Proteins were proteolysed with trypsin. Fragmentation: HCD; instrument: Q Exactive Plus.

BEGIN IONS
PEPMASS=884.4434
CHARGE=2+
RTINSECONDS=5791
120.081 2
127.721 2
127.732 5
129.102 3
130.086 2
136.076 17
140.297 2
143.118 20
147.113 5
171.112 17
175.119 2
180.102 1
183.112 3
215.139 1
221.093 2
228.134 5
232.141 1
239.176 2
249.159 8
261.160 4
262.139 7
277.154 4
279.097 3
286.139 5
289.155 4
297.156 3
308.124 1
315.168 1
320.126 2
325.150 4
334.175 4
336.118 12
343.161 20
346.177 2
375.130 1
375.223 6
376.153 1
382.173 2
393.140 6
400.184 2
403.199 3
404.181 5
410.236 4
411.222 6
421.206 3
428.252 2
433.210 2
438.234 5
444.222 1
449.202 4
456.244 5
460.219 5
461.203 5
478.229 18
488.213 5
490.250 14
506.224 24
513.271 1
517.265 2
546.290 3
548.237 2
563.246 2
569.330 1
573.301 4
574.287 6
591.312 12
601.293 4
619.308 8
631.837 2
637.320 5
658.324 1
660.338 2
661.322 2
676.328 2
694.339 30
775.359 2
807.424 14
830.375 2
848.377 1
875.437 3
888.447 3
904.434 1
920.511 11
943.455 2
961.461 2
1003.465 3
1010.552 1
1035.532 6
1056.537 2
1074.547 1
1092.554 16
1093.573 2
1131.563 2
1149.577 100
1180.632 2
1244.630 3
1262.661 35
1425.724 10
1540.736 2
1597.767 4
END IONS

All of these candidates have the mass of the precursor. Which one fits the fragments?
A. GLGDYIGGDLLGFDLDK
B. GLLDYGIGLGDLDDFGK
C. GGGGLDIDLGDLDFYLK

A, GLGDYIGGDLLGFDLDK.

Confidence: confident
Fragment assignments:
mz,ion
120.081,F immonium
129.102,y1-H2O
130.086,y1-NH3
136.076,Y immonium
143.118,a2
147.113,y1
171.112,b2
228.134,b3
249.159,internal-YI-CO
262.139,y2
277.154,internal-YI
279.097,internal-DY
286.139,internal-LGD
315.168,a4
320.126,internal-GFD
325.150,b4-H2O
334.175,internal-YIG
336.118,internal-GDY
343.161,b4
375.223,y3
433.210,internal-LGFD
449.202,internal-LGDY
478.229,a5
488.213,b5-H2O
490.250,y4
506.224,b5
591.312,a6
601.293,b6-H2O
619.308,b6
631.837,y12++
637.320,y5
658.324,b7-H2O
676.328,b7
694.339,y6
807.424,y7
848.377,b9
875.437,prec-H2O++
920.511,y8
943.455,b10-H2O
961.461,b10
1035.532,y9
1056.537,b11-H2O
1074.547,b11
1092.554,y10
1131.563,b12
1149.577,y11
1262.661,y12
1425.724,y13
1597.767,y15